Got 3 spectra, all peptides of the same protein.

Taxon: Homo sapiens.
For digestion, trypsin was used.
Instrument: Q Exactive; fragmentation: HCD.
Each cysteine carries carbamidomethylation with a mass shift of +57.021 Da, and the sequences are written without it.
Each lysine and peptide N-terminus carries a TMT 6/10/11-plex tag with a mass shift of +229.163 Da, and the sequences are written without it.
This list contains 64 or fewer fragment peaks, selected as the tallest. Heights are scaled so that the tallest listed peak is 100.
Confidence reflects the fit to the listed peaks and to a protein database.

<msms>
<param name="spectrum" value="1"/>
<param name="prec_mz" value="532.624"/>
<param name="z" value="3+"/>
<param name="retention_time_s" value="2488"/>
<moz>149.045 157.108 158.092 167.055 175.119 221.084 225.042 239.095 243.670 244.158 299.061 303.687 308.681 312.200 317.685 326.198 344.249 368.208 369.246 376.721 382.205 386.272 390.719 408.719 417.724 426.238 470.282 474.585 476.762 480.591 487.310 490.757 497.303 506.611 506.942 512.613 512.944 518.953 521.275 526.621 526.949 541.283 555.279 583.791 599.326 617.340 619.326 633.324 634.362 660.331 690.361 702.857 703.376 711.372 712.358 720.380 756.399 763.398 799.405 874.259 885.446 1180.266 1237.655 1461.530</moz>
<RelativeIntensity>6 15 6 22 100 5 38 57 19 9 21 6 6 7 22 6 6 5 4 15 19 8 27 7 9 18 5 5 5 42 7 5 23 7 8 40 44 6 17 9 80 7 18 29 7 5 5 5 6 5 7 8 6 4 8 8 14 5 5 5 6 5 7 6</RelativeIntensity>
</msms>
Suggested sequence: RQHEAEEGVRR (99%)
Peaks accounted for: 175.119 (y1); 526.949 (p-NH3 3+); 583.791 (b8 2+); 390.719 (b4 2+); 497.303 (b2-NH3); 317.685 (b3-NH3 2+); 382.205 (b4-NH3 2+); 426.238 (b5 2+); 555.279 (b7 2+); 157.108 (y1-H2O); 244.158 (y4 2+); 417.724 (b5-NH3 2+); 526.621 (p-H2O 3+); 702.857 (b10-NH3 2+); 386.272 (b1); 408.719 (y7 2+); 487.310 (y4); 599.326 (y5-NH3); 308.681 (y5 2+); 158.092 (y1-NH3); 634.362 (b3-NH3); 326.198 (b3 2+); 490.757 (b6 2+); 633.324 (b9 2+); 763.398 (b4-NH3); 799.405 (y7-NH3); 470.282 (y4-NH3); 711.372 (b10 2+)

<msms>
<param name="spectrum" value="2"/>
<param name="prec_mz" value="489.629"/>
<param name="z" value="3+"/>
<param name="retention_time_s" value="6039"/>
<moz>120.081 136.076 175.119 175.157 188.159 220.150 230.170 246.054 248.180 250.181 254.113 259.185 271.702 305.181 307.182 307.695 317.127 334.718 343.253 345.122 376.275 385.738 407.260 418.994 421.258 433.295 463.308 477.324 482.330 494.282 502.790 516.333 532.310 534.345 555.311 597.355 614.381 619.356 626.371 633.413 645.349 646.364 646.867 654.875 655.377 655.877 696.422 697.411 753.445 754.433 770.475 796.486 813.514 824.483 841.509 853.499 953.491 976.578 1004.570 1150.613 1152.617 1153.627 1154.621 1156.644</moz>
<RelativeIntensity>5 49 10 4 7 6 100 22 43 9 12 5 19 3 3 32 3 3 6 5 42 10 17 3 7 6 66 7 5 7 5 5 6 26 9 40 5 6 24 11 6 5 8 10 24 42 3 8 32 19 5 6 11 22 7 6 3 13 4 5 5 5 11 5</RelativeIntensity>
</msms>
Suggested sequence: LRDVGAYSK (99%)
Peaks accounted for: 230.170 (cleaved tag); 463.308 (y2); 136.076 (imm(Y)); 376.275 (y1); 597.355 (b3-NH3); 307.695 (b3 2+); 753.445 (b5-NH3); 626.371 (y3); 824.483 (b6-NH3); 754.433 (y5); 976.578 (a7); 813.514 (a6); 385.738 (b5 2+); 250.181 (b2 2+); 697.411 (y4); 494.282 (b7-NH3 2+); 841.509 (b6); 421.258 (b6 2+); 343.253 (b1); 853.499 (y6); 614.381 (b3); 502.790 (b7 2+); 770.475 (b5); 482.330 (b2-NH3); 1004.570 (b7); 696.422 (b4-NH3)

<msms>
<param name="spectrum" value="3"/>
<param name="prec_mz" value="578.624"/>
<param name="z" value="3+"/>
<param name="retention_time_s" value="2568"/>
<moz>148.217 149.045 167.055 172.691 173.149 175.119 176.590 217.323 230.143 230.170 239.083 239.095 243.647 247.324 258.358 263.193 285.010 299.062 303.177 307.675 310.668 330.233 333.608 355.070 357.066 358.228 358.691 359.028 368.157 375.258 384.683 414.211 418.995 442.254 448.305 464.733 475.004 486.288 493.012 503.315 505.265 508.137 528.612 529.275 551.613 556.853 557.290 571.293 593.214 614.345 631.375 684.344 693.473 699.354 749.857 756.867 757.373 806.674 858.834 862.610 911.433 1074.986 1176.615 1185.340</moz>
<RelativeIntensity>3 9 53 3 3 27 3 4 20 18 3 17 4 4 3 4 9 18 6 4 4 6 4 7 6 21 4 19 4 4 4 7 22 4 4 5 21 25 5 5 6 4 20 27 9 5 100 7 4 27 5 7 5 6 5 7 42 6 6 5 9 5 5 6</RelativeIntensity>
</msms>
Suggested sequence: QQQQM(ox)EQERQR (99%)
Peaks accounted for: 557.290 (p-CH4SO 3+); 614.345 (b3); 175.119 (y1); 486.288 (b2); 358.228 (b1); 230.143 (y3 2+); 230.170 (cleaved tag); 414.211 (y6-H2O 2+); 571.293 (y4-NH3); 330.233 (a1); 303.177 (y2); 699.354 (y5-NH3); 442.254 (y3-NH3); 358.691 (y5 2+)

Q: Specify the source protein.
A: Plectin (PLEC, Q15149).